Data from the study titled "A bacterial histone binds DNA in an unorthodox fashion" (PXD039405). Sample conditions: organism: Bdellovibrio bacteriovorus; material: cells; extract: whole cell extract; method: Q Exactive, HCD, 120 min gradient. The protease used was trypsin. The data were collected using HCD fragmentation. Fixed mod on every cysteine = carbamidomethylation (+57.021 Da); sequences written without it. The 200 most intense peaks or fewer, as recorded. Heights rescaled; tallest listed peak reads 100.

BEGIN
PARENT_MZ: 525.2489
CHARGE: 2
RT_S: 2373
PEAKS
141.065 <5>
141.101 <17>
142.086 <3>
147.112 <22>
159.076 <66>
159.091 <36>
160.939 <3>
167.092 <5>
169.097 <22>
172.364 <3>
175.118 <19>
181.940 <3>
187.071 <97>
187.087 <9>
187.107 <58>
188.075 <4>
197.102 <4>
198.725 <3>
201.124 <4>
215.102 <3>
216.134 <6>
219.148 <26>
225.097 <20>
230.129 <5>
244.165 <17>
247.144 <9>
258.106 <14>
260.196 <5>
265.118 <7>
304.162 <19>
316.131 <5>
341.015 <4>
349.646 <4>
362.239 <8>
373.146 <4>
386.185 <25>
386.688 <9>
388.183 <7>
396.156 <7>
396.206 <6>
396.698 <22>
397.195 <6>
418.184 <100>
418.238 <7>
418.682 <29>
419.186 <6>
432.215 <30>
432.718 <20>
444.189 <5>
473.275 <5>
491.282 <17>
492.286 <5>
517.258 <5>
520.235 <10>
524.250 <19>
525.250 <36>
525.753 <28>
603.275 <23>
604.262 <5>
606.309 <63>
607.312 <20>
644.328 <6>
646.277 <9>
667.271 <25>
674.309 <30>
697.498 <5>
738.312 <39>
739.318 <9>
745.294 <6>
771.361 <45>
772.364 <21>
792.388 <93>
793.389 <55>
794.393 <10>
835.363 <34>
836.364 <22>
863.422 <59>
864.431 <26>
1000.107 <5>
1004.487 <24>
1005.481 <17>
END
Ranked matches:
1. DAAWDESKK: firm
Theoretical neutral mass: 1048.4825 Da | Precursor error: +0.7 ppm | Matched intensity: 47% | Protein match: L-glutamate gamma-semialdehyde dehydrogenase (B9G79_12515, A0A1Z3NA48) | Location: 206-214 | Taxon: Bdellovibrio bacteriovorus | Observed mass: 1048.483 Da | Order taken from the database: D1-A2, S7-K8
Annotated peaks: 147.11 (y1); 362.24 (y3); 491.28 (y4); 606.31 (y5); 792.39 (y6); 396.70 (y6++); 863.42 (y7); 432.22 (y7++); 187.07 (b2); 258.11 (b3); 444.19 (b4); 473.28 (y4-H2O); 388.18 (y6-NH3++); 159.08 (a2); 525.25 (precursor++); 216.13 (internal-SK); 159.09 (immonium W); 188.08 (b2 13C); 432.72 (y7++ 13C); 492.29 (y4 13C); 525.75 (precursor++ 13C); 607.31 (y5 13C); 793.39 (y6 13C); 794.39 (y6 13C2); 864.43 (y7 13C)